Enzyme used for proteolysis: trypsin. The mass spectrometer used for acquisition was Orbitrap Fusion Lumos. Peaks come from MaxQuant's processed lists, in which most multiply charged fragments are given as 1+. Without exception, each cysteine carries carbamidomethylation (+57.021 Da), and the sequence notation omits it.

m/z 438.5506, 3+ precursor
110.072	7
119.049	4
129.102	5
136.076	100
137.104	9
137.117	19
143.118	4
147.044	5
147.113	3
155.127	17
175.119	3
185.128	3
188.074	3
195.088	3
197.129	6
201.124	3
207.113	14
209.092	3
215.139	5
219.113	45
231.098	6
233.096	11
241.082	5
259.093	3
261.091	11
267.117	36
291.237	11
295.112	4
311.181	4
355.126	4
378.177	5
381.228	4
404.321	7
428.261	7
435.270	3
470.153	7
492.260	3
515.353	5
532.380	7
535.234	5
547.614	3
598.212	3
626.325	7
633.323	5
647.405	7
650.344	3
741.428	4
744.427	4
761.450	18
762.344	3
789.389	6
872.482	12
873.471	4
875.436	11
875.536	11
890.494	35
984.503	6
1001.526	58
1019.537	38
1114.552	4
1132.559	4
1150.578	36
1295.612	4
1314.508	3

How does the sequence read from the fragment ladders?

The precursor at m/z 438.5506 with charge 3+ has a neutral mass of 1312.630 Da.

We read the y series from the C-terminus, starting from water plus a proton (19.018):
y1 155.127: +136.109 = K(+8.01)
y2 291.237: +136.110 = K(+8.01)
y3 404.321: +113.084 = L/I
y4 532.380: +128.059 = Q
y5 647.405: +115.025 = D
y6 761.450: +114.045 = N
y7 890.494: +129.044 = E
y8 1019.537: +129.043 = E
y9 1150.578: +131.041 = M
From the final y ion to the full peptide (MH+): 163.06 = Y

The matching peptide is YMEENDQLK[Label:13C(6)15N(2)]K[Label:13C(6)15N(2)]; 1312.630 Da is its calculated mass. The ladders do not distinguish L from I.

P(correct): 99%
Fragment assignments:
136.076 → Imm-Y
1001.526 → y8-H2O
1019.537 → y8
1150.578 → y9
267.117 → a2
890.494 → y7
137.117 → y1-H2O
761.450 → y6
155.127 → y1
872.482 → y7-H2O
233.096 → ME-CO internal
261.091 → ME internal
291.237 → y2
532.380 → y4
647.405 → y5
404.321 → y3
231.098 → EE-CO internal
515.353 → y4-NH3
241.082 → EE-H2O internal
873.471 → y7-NH3
295.112 → b2
381.228 → y6²⁺
1132.559 → y9-H2O
744.427 → y6-NH3
259.093 → EE internal